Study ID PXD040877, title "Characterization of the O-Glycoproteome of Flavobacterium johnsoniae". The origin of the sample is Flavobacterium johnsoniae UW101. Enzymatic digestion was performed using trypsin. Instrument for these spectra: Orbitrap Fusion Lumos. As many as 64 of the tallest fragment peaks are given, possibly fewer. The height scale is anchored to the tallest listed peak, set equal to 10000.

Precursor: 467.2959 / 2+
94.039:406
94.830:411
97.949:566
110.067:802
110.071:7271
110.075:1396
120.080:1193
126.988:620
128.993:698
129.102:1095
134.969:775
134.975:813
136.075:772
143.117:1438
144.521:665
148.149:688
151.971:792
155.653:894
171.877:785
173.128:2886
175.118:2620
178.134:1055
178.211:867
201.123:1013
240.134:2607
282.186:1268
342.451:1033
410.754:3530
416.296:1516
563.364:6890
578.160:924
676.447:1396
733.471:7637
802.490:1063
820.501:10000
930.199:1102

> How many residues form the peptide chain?
Peptide length = 8 residues.

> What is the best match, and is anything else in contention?
ISGIFLKR
Match probability: 99%

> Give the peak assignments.
120.080 immonium F; 173.128 a2; 175.118 y1; 201.123 b2; 240.134 b3-H2O; 282.186 y4++; 410.754 y7++; 416.296 y3; 563.364 y4; 676.447 y5; 733.471 y6; 802.490 y7-H2O; 820.501 y7

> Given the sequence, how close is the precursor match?
Against the calculated m/z of 467.2976, the error is -3.7 ppm.